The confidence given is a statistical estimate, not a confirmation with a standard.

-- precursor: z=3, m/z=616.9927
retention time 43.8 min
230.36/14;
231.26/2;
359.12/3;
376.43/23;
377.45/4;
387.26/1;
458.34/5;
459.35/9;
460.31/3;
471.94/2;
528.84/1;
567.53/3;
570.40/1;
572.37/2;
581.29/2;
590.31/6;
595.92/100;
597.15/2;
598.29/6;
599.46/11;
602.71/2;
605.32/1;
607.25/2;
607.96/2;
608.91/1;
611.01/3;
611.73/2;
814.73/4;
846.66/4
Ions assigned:
mz,ion
567.53,y9^2
359.12,b1
471.94,b4^2
611.01,prec-H2O^3
Proposed sequence: (+229.16)-EK(+229.16)PENM(+15.99)QQNTR (confidence 90%)
Modifications: a TMT 6/10/11-plex tag on the N-terminus, a TMT 6/10/11-plex tag on K2 and oxidation on M6; Formula: C70[13C]8H131N21[15N]2O26S; Theoretical neutral mass: 1847.9565 Da; Bond coverage: 3 of 10; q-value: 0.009; From protein: Tumor-associated glycoprotein E4 (Pvr, Q60977); Position in protein: 342-352; Order not fixed by the main ion series: P3-E4, N5-R11

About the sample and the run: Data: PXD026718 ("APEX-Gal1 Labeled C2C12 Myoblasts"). Sample origin: Mus musculus. Digestion protease: trypsin. Setup: Orbitrap Fusion, CID. Low-resolution MS/MS; allow 0.5 m/z on fragment masses.